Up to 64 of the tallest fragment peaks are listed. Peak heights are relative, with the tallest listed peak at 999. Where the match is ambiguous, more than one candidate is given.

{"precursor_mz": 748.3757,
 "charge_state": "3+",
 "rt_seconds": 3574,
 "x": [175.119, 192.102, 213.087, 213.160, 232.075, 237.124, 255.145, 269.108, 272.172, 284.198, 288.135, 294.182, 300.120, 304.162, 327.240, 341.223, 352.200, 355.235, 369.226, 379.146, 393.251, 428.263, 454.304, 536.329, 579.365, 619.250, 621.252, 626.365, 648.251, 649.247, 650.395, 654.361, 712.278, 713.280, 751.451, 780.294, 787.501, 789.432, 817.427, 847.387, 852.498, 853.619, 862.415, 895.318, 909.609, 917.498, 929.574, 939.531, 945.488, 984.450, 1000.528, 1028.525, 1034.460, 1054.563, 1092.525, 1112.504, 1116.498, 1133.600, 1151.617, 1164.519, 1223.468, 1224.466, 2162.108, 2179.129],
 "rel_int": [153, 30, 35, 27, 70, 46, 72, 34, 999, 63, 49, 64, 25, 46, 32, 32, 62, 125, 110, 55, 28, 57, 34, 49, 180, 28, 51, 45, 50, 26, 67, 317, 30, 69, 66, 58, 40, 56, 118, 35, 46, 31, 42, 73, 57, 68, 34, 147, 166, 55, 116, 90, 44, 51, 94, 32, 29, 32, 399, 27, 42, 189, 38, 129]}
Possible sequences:
1. RLASPEYQM[Oxidation]PDSTTAPLPPR, confident, 99%
Modified residues: oxidation on M9
Elemental formula: C97H155N27O32S
Calculated monoisotopic mass: 2242.1052 Da
Mass error: +0.0 ppm
Share of listed intensity explained: 61%
Backbone bonds with an ion: 15 of 19
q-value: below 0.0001
Observed mass: 2242.105 Da
Annotation:
175.119  y1
213.087  internal PD
255.145  y2-17
272.172  y2
300.120  internal PDS
341.223  b3
352.200  y3-17
369.226  y3
428.263  b4
579.365  y5
626.365  a6
650.395  y6
654.361  b6
751.451  y7
789.432  a7
817.427  b7
852.498  y8
939.531  y9
945.488  b8
1028.525  b9-64
1054.563  y10
1092.525  b9
1133.600  y11-18
1151.617  y11

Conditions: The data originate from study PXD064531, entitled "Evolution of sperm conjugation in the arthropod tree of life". Digestion enzyme: trypsin. For these measurements the instrument was Orbitrap Fusion Lumos.